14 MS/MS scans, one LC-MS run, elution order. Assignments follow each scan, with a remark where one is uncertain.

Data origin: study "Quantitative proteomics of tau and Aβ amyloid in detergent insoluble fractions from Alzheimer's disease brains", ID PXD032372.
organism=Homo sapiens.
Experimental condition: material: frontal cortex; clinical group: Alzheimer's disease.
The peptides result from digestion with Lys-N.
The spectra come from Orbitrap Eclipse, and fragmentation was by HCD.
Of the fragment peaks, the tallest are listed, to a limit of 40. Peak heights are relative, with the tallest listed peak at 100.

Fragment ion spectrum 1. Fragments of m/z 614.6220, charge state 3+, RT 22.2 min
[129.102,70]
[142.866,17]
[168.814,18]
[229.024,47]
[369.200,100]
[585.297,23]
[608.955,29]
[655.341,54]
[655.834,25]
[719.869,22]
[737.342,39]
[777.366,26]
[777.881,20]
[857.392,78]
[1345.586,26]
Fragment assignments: 369.200 = y3 +HRG, 655.341 = y12^2, 719.869 = y13^2 +E, 777.366 = y14^2 +D, 857.392 = y15^2 +C(cam), 737.342 = b13^2, 608.955 = prec-17^3
Match: KC(cam)DEPILSN(deam)RSGDHRG
Confidence: 0.80
Not ruled out: something unlisted, probability 0.20

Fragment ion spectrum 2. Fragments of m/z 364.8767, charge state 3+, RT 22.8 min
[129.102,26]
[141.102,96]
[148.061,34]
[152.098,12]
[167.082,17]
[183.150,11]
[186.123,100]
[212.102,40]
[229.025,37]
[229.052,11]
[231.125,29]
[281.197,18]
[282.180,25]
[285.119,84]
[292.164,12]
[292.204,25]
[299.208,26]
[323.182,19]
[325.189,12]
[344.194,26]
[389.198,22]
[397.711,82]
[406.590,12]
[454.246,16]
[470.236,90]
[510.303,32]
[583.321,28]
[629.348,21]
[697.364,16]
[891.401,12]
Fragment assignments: 148.061 = y1 +E, 285.119 = y2 +H, 470.236 = y4 +GK, 583.321 = y5 +L, 292.164 = y5^2, 697.364 = y6 +N, 397.711 = y7^2 +P, 186.123 = b1 +(cam)-K, 299.208 = b2 +L, 510.303 = b4 +PN, 389.198 = y7-17^2, 281.197 = b2-18, 282.180 = b2-17, 141.102 = b2-18^2, 212.102 = int(PN), 323.182 = int(GKH), 325.189 = int(LPN)
Match: (cam)-KLPNLGKHE
Confidence: 0.75
Not ruled out: K(cam)LPNLGKHE, probability 0.15
The site of the modification is ambiguous.

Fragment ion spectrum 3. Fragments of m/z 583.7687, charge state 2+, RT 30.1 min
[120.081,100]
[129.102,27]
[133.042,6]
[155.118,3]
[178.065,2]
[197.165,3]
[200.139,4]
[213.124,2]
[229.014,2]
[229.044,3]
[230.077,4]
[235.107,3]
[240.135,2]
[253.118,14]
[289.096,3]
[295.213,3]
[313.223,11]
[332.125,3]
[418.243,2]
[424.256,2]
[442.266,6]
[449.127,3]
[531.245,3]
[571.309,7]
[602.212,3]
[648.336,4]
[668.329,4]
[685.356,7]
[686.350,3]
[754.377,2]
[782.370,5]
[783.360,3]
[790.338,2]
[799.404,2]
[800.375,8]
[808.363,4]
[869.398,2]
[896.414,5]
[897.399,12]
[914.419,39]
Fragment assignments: 253.118 = y2 +FS, 200.139 = b2 +KA, 313.223 = b3 +I, 442.266 = b4 +E, 571.309 = b5 +E, 685.356 = b6 +N, 800.375 = b7 +N(deam), 914.419 = b8 +N, 531.245 = b9^2 +F, 235.107 = y2-18, 295.213 = b3-18, 424.256 = b4-18, 668.329 = b6-17, 782.370 = b7-18, 783.360 = b7-17, 896.414 = b8-18, 897.399 = b8-17, 230.077 = int(NN(deam)), 120.081 = imm F
Match: KAIEENN(deam)NFS
Confidence: 0.45
Not ruled out: KALEENN(deam)NFS, probability 0.30; KAIEENNN(deam)FS, probability 0.20

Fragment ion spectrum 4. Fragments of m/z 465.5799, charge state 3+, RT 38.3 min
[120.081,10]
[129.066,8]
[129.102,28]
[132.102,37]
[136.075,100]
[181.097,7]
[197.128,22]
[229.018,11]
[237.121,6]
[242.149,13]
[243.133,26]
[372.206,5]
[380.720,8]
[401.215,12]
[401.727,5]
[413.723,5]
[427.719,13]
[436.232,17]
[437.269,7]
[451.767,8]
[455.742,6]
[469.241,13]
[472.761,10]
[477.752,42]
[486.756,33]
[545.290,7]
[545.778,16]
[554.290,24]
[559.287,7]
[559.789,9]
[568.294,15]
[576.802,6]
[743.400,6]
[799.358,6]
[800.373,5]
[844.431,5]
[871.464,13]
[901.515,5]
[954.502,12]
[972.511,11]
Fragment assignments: 132.102 = y1 +L, 743.400 = b6, 372.206 = b6^2, 871.464 = b7 +Q, 436.232 = b7^2, 972.511 = b8 +T, 486.756 = b8^2, 568.294 = b9^2 +Y, 242.149 = y2-18, 243.133 = y2-17, 427.719 = b7-17^2, 954.502 = b8-18, 477.752 = b8-18^2, 559.287 = b9-18^2, 136.075 = imm Y, 559.789 = b9-18^2 M+1
Match: KERISEQTYQL
Confidence: 0.99

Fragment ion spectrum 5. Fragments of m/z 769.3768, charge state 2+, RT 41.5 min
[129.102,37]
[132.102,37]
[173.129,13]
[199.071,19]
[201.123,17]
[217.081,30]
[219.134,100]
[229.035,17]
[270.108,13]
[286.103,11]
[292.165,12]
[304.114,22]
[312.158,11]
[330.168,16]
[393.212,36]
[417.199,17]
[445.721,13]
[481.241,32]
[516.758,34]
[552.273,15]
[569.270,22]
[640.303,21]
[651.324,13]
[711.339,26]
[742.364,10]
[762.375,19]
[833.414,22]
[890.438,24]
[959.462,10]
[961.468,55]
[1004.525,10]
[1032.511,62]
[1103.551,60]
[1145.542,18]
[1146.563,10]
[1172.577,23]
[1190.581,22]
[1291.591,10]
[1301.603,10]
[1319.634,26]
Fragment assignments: 132.102 = y1 +L, 219.134 = y2 +S, 1145.542 = y13, 292.165 = b2 +KY, 393.212 = b3 +T, 762.375 = b7, 833.414 = b8 +A, 890.438 = b9 +G, 445.721 = b9^2, 961.468 = b10 +A, 481.241 = b10^2, 1032.511 = b11 +A, 516.758 = b11^2, 1103.551 = b12 +A, 552.273 = b12^2, 1190.581 = b13 +S, 1319.634 = b14 +E, 201.123 = y2-18, 330.168 = y3-18, 417.199 = y4-18, 1172.577 = b13-18, 1301.603 = b14-18, 199.071 = int(SE-18), 217.081 = int(SE), 286.103 = int(SES-18), 304.114 = int(SES)
Match: KYTPSGQAGAAASESL
Confidence: 0.90
Not ruled out: KYTPGSQAGAAASESL, probability 0.05
The peaks leave doubt about the order of one residue pair.

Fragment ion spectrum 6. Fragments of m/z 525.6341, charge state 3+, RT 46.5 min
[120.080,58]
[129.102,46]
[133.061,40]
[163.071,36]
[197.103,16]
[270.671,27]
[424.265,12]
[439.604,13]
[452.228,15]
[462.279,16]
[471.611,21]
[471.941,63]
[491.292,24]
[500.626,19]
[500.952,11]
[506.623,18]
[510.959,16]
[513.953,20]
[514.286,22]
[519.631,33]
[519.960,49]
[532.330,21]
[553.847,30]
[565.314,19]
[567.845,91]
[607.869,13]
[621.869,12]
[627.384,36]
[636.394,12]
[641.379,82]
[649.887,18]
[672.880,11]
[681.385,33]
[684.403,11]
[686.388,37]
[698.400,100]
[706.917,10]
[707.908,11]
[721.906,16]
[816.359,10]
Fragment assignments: 163.071 = y2 +SG, 681.385 = y13^2, 506.623 = y14^3 +R, 270.671 = b5^2, 649.887 = b12^2, 706.917 = b13^2 +N, 197.103 = b2-17, 636.394 = b6-17, 532.330 = b10-17^2, 567.845 = b11-17^2, 641.379 = b12-17^2, 698.400 = b13-17^2, 519.631 = prec-18^3, 519.960 = prec-17^3, 120.080 = imm F
Match: GRIGRLVTRAAFNSG
Confidence: 0.85
Not ruled out: something unlisted, probability 0.15

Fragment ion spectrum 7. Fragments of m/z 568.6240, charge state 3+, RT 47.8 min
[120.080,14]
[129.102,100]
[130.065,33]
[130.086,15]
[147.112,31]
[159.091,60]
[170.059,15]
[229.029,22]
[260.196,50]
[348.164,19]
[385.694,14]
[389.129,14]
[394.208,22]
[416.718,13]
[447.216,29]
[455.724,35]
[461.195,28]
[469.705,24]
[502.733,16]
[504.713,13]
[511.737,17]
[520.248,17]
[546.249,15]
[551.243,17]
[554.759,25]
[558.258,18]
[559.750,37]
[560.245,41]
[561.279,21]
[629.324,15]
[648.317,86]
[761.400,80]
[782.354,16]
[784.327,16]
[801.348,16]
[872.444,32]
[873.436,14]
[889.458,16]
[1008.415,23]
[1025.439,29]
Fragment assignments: 147.112 = y1 +K, 260.196 = y2 +L, 648.317 = y6, 761.400 = y7 +L, 889.458 = y8 +Q, 629.324 = b5, 129.102 = y1-18, 130.086 = y1-17, 389.129 = int(SADD), 159.091 = imm W
Match: KEKN(deam)QWQLSADDLK
Confidence: 0.75
Not ruled out: KEKNQ(deam)WQLSADDLK, probability 0.20
The site of the modification is ambiguous.

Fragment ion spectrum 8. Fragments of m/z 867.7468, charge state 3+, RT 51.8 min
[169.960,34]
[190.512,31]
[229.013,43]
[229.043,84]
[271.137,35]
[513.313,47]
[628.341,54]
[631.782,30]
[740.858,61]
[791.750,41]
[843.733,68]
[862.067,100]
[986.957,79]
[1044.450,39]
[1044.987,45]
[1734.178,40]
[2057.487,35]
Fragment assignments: 986.957 = y16^2, 1044.450 = y17^2 +D, 513.313 = b4, 628.341 = b5 +D, 740.858 = b12^2
Match: KRIDDGHRLC(cam)NDLMNC(cam)VQERA with an M+1 precursor
Confidence: 0.60
Not ruled out: something unlisted, probability 0.40

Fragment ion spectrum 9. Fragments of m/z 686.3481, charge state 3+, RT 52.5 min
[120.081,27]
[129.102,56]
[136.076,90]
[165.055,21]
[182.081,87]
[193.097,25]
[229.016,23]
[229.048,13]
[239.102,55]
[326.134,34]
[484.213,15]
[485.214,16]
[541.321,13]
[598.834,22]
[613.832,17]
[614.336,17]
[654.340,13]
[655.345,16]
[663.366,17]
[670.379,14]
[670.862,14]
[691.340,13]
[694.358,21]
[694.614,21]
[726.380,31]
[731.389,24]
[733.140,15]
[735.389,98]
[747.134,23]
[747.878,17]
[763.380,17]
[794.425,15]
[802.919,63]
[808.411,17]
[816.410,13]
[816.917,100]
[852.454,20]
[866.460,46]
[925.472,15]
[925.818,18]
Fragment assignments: 182.081 = y1 +Y, 239.102 = y2 +G, 326.134 = y3 +S, 541.321 = b11^2, 598.834 = b12^2 +D, 663.366 = b13^2 +E, 735.389 = b15^2 +SG, 816.917 = b16^2 +Y, 866.460 = b17^2 +V, 852.454 = b9-17, 726.380 = b15-18^2, 808.411 = b16-17^2, 136.076 = imm Y
Match: GKGKAGRVDLVDESGYVSGY
Confidence: 0.45
Not ruled out: KGK(cam)AGRVDLVDESGYVSGY, probability 0.15; KGKAGRVD(cam)LVDESGYVSGY, probability 0.15; something unlisted, probability 0.25

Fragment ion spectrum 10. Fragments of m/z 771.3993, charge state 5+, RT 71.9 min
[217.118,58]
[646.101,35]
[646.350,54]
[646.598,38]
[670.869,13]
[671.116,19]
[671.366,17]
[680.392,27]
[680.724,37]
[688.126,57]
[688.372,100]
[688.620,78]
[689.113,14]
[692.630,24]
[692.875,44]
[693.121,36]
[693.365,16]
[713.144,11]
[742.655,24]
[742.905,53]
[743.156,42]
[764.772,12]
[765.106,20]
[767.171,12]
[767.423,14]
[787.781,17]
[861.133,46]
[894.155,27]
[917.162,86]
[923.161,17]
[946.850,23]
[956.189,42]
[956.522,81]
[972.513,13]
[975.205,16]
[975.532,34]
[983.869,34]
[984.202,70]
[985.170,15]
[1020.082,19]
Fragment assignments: 972.513 = y17^2
Match: KLDPAQSASRENLLEEQGSIALRQEQIDN(deam)QTRIT
Confidence: 0.25
Not ruled out: KLDPAQSASRENLLEEQGSIALRQEQ(deam)IDNQTRIT, probability 0.10; KLDPAQSASRENLLEEQGSIALRQ(deam)EQIDNQTRIT, probability 0.10; something unlisted, probability 0.55
The site of the modification is ambiguous.

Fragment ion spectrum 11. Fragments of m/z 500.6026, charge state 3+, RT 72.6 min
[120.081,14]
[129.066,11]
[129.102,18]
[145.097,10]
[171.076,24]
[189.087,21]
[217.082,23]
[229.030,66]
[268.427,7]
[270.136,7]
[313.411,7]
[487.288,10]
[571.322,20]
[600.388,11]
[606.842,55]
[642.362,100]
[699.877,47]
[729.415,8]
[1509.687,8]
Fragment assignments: 600.388 = y5, 571.322 = y10^2, 606.842 = y11^2 +A, 642.362 = y12^2 +A, 699.877 = y13^2 +D, 217.082 = b2 +TD, 189.087 = a2
Match: TDAAARNAELLRQA
Confidence: 0.90

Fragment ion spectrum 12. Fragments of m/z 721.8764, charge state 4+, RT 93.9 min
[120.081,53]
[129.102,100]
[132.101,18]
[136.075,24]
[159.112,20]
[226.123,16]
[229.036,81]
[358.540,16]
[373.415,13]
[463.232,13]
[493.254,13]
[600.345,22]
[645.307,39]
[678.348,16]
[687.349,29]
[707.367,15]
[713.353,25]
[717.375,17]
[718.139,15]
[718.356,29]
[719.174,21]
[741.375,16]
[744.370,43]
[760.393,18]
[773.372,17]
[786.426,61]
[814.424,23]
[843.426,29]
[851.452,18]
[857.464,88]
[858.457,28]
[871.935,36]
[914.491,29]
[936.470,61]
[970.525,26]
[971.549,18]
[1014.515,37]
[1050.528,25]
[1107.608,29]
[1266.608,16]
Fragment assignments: 600.345 = y5, 786.426 = y6 +W, 1107.608 = y9 +HLA, 843.426 = y14^2, 936.470 = y16^2 +SV, 645.307 = b5, 744.370 = b6 +V, 857.464 = b7 +L, 914.491 = b8 +G, 1014.515 = b18^2, 717.375 = prec-18^4, 120.081 = imm F
Match: KLGC(cam)E(cam)VLGVSVDSQFTHLAWINTPR
Confidence: 0.35
Not ruled out: something unlisted, probability 0.65

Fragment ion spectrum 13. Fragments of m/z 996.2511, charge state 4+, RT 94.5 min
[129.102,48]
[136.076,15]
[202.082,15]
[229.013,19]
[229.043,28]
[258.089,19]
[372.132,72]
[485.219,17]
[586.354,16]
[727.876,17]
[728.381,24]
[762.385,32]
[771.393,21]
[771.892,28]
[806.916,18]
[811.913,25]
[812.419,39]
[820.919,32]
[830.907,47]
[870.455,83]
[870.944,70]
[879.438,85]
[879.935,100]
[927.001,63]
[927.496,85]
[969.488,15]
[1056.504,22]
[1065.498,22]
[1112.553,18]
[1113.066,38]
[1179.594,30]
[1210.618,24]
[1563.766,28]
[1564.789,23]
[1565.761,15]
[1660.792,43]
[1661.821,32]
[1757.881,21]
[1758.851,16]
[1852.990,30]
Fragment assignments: 1179.594 = y9, 1563.766 = y13, 1660.792 = y14 +P, 830.907 = y14^2, 1757.881 = y15 +P, 879.438 = y15^2, 586.354 = b5, 727.876 = b13^2, 771.393 = b14^2 +S, 820.919 = b15^2 +V, 870.455 = b16^2 +V, 1852.990 = b17 +L, 927.001 = b17^2, 1112.553 = b20^2 +PC(cam)N, 202.082 = y2-18, 1065.498 = y8-17, 1056.504 = y18-17^2, 762.385 = b14-18^2, 811.913 = b15-18^2, 812.419 = b15-17^2, 258.089 = int(PC(cam)), 372.132 = int(PC(cam)N), 485.219 = int(LPC(cam)N), 136.076 = imm Y, 728.381 = b13^2 M+1, 771.892 = b14^2 M+1, 879.935 = y15^2 M+1, 927.496 = b17^2 M+1
Match: KETVKPVEVEEGESVVLPC(cam)NPPPSAEPLRIYWMNS with an M+1 precursor
Confidence: 0.85
Not ruled out: KETVKPVEVEEGESVVLPC(cam)N(deam)PPPSAEPLRIYWMNS, probability 0.05
Either deamidation, or the instrument picked a heavier isotope.

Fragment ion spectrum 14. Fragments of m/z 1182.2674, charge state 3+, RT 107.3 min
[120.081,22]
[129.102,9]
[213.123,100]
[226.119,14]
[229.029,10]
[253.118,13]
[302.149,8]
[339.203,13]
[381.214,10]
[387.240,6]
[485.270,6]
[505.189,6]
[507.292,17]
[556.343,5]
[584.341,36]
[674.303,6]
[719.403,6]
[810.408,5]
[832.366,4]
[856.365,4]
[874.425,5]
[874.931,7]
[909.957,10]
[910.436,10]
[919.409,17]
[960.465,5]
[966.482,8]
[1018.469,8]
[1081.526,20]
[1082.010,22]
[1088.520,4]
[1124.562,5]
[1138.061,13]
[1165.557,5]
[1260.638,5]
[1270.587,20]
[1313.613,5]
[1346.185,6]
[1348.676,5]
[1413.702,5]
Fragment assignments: 213.123 = y2 +PP, 381.214 = y4 +PA, 719.403 = y7 +PQL, 485.270 = b5, 584.341 = b6 +V, 120.081 = b3-18^2, 556.343 = a6, 339.203 = int(QIP), 507.292 = int(PQLPA)
Match: KAGEVVPPAMYQFSQYVC(cam)QQTGLQIPQLPAPP with an M+2 precursor
Confidence: 0.60
Not ruled out: something unlisted, probability 0.40